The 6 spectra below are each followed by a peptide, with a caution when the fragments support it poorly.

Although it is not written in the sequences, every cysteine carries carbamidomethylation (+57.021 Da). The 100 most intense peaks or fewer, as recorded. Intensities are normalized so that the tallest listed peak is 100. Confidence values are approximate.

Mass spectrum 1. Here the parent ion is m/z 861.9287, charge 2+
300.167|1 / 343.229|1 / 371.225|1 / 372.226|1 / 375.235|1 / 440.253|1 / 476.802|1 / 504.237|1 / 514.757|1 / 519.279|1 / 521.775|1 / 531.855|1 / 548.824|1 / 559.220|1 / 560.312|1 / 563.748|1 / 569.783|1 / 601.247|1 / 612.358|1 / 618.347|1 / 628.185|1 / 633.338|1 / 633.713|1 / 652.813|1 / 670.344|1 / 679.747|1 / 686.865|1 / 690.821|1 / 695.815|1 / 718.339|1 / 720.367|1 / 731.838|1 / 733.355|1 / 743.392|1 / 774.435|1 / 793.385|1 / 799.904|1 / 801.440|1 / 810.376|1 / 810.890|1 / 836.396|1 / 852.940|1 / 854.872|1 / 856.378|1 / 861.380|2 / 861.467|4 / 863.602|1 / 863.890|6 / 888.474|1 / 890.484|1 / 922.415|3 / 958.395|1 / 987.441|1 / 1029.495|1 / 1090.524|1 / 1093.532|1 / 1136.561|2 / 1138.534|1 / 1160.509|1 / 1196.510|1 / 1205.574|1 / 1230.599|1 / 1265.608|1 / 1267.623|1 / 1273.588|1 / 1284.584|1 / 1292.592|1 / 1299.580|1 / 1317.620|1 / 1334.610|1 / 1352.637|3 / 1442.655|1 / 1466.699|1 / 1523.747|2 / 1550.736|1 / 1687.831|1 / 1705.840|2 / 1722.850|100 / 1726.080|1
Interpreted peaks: [(375.235, "y3"), (633.338, "y7"), (720.367, "y8"), (1136.561, "y11"), (1265.608, "y12"), (1352.637, "y13"), (801.440, "b7"), (888.474, "b8"), (1090.524, "b10"), (718.339, "b15^2+"), (440.253, "b5-18"), (1273.588, "b13-18"), (1722.850, "precursor")]
Likeliest peptide: LSGISEK[hydroxyisobutyryl]SDSGGSGSLR
Reliability: 0.40

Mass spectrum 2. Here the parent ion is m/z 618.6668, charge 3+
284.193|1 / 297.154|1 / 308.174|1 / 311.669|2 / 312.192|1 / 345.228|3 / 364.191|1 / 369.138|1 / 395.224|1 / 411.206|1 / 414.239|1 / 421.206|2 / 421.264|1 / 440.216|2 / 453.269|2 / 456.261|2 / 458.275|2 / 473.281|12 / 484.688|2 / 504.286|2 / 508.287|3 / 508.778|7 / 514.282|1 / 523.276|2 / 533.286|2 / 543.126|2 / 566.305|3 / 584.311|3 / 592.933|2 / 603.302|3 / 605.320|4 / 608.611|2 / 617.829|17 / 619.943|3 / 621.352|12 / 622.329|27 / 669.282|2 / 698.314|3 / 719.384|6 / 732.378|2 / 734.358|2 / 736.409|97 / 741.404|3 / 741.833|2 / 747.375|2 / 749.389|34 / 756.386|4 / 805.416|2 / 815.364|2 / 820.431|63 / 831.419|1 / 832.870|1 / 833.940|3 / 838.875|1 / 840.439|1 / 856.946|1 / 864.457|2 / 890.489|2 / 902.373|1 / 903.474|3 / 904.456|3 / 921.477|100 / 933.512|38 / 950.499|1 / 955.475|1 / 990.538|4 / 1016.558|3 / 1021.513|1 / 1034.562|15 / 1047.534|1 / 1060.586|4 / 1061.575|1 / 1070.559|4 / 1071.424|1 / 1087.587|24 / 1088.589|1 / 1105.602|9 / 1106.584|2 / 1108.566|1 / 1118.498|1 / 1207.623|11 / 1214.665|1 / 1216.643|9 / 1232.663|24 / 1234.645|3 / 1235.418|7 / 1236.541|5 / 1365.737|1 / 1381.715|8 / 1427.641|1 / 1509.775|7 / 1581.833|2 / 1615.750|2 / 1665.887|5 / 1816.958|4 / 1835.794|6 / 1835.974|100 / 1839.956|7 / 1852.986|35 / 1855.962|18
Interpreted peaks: [(345.228, "y3"), (473.281, "y4"), (749.389, "y6"), (820.431, "y7"), (921.477, "y8"), (1232.663, "y10"), (308.174, "b3"), (508.287, "b5"), (622.329, "b6"), (311.669, "b6^2+"), (719.384, "b7"), (933.512, "b8"), (1034.562, "b9"), (1105.602, "b10"), (1234.645, "b11"), (1381.715, "b12"), (1509.775, "b13"), (840.439, "b15^2+"), (456.261, "y4-17"), (732.378, "y6-17"), (903.474, "y8-18"), (904.456, "y8-17"), (1214.665, "y10-18"), (1665.887, "y14-18"), (833.940, "y14-17^2+"), (1016.558, "b9-18"), (508.778, "b9-18^2+"), (1087.587, "b10-18"), (1216.643, "b11-18"), (312.192, "internal-PK[hydroxyisobutyryl]"), (1088.589, "b10-18 iso1")]
Likeliest peptide: AVHISNPK[hydroxyisobutyryl]TAEFQVAR
Reliability: 0.90
Precursor mass error: -0.5 ppm

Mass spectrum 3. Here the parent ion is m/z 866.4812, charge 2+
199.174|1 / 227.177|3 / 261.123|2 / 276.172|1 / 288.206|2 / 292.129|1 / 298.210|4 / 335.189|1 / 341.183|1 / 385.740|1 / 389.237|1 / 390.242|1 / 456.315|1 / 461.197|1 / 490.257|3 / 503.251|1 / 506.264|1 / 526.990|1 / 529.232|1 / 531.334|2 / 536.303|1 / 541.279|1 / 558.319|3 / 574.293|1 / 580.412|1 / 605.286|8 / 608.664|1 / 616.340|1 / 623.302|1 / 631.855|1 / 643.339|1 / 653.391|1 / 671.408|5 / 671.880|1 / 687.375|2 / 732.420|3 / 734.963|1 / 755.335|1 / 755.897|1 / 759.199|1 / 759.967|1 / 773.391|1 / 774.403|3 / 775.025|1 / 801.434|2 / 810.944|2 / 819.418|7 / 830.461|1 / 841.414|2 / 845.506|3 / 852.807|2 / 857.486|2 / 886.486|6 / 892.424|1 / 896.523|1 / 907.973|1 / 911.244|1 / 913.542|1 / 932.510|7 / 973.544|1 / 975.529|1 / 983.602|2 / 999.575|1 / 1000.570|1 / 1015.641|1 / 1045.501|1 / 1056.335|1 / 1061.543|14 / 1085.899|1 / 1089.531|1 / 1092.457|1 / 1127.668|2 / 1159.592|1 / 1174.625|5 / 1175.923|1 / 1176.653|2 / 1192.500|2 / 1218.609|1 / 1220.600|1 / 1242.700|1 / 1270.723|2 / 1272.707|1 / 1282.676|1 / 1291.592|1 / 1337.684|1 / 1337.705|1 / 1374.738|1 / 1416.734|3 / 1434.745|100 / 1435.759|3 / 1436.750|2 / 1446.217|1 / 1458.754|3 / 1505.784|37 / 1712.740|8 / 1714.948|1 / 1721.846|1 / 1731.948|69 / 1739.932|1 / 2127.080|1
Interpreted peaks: [(288.206, "y2"), (490.257, "y4"), (605.286, "y5"), (819.418, "y6"), (932.510, "y7"), (1061.543, "y8"), (1174.625, "y9"), (1337.705, "y10"), (1434.745, "y11"), (1505.784, "y12"), (227.177, "b2"), (298.210, "b3"), (558.319, "b5"), (671.408, "b6"), (913.542, "b8"), (1127.668, "b9"), (1242.700, "b10"), (1416.734, "y11-18"), (801.434, "y13-17^2+"), (653.391, "b6-18"), (857.486, "precursor-18^2+"), (1731.948, "precursor"), (261.123, "internal-PY"), (503.251, "internal-PYLE"), (830.461, "internal-PYLEIK[hydroxyisobutyryl]"), (1435.759, "y11 iso1")]
Likeliest peptide: ILAPYLEIK[hydroxyisobutyryl]DSDIR
Reliability: 0.90
Precursor mass error: +1.4 ppm

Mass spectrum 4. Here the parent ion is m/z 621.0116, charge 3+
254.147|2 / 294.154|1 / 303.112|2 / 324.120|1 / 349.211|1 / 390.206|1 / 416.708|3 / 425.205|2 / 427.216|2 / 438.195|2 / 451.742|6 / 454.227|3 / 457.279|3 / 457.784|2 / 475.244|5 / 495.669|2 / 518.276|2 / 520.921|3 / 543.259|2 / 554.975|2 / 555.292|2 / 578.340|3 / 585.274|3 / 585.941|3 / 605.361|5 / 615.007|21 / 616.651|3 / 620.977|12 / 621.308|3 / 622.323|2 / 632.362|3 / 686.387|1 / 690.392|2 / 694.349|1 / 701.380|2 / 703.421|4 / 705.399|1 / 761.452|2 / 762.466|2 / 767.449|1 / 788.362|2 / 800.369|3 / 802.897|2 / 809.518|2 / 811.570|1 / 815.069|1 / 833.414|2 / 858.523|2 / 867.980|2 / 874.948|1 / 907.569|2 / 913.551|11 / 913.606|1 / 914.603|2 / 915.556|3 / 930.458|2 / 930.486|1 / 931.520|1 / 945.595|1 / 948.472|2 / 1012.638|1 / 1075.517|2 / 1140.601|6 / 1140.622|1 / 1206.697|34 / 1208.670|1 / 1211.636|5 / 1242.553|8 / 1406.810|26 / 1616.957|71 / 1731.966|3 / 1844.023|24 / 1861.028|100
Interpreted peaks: [(703.421, "y6"), (913.551, "y8"), (457.279, "y8^2+"), (1206.697, "y11"), (1406.810, "y12"), (1616.957, "y14"), (1731.966, "y15"), (425.205, "b7^2+"), (948.472, "b8"), (686.387, "y6-17"), (324.120, "b3-18"), (930.458, "b8-18"), (1140.601, "b10-18"), (1211.636, "b11-18"), (615.007, "precursor-18^3+"), (1861.028, "precursor"), (294.154, "internal-GHV"), (555.292, "internal-PLALC"), (457.784, "y8^2+ iso1")]
Likeliest peptide: EDPLK[Lactyl]GHVPLALCVLK
Reliability: 0.40

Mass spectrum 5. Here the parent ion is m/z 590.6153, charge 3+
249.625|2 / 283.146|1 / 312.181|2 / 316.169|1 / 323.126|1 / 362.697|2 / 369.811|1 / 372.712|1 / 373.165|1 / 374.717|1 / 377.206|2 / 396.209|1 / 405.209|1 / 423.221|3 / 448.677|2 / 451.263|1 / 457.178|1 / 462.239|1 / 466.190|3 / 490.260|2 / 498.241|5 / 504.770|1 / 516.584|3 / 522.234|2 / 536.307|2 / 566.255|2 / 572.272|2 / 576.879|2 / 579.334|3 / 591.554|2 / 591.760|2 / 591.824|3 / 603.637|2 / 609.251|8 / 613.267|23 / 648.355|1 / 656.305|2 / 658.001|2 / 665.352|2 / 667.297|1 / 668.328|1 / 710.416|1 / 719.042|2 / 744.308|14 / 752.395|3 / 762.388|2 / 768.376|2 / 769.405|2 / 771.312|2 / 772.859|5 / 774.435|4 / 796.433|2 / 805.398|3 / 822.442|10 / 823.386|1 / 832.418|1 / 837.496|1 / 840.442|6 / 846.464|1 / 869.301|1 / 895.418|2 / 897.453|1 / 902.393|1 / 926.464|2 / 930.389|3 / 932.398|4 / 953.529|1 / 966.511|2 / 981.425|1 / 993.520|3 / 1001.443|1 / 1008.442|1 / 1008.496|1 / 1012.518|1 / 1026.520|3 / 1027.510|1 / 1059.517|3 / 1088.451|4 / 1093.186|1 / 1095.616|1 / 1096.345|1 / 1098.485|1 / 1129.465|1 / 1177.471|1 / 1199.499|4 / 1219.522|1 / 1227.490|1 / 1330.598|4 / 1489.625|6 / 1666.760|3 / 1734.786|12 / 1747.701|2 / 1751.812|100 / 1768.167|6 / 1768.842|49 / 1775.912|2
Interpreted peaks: [(312.181, "y2"), (498.241, "y4"), (249.625, "y4^2+"), (613.267, "y5"), (744.308, "y6"), (930.389, "y7"), (1088.451, "y9"), (609.251, "y10^2+"), (1330.598, "y11"), (772.859, "y12^2+"), (769.405, "b6"), (840.442, "b7"), (1026.520, "b8"), (457.178, "y7-17^2+"), (1199.499, "y10-18"), (423.221, "b3-17"), (536.307, "b4-17"), (665.352, "b5-17"), (752.395, "b6-17"), (822.442, "b7-18"), (1008.496, "b8-18"), (504.770, "b8-18^2+"), (656.305, "b11-18^2+")]
Likeliest peptide: QPK[hydroxyisobutyryl]IESAWMN[Deamidated]GEHR
Reliability: 0.35

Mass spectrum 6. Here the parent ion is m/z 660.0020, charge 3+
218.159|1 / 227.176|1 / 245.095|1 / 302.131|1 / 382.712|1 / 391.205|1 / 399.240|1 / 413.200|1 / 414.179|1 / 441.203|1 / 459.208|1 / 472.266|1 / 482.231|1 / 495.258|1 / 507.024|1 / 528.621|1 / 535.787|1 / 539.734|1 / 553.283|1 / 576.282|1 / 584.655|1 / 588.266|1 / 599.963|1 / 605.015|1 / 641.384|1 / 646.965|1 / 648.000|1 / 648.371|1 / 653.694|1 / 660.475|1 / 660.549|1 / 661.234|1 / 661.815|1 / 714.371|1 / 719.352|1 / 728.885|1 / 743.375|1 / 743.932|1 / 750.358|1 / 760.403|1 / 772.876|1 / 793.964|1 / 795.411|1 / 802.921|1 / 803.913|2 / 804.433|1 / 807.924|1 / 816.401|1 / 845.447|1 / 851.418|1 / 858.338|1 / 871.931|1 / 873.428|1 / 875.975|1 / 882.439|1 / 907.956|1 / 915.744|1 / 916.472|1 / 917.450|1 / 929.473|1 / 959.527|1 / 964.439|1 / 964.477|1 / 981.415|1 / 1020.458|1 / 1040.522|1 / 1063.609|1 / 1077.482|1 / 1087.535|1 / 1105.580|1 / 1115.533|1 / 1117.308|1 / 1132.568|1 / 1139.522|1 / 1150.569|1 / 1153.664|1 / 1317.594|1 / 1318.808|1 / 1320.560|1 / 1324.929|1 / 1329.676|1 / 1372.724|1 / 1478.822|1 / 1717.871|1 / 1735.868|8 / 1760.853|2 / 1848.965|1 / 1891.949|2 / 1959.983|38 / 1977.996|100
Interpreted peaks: [(845.447, "y6"), (1372.724, "y10"), (760.403, "y11^2+"), (803.913, "y12^2+"), (1735.868, "y13"), (1848.965, "y14"), (459.208, "b4"), (1020.458, "b8"), (816.401, "b12^2+"), (1760.853, "b13"), (535.787, "y8-17^2+"), (795.411, "y12-17^2+"), (1717.871, "y13-18"), (916.472, "y14-17^2+"), (441.203, "b4-18"), (588.266, "b5-18"), (873.428, "b7-18"), (1115.533, "b9-18"), (1329.676, "b10-18"), (871.931, "b13-18^2+"), (1977.996, "precursor")]
Likeliest peptide: ELESFREELK[hydroxyisobutyryl]HFEAK
Reliability: 0.35

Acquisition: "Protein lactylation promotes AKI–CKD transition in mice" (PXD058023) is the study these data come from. Source species: Mus musculus. Enzyme used for proteolysis: trypsin. These spectra were measured on timsTOF Pro. Fragment m/z values are singly charged equivalents where a charge could be assigned, and as recorded otherwise.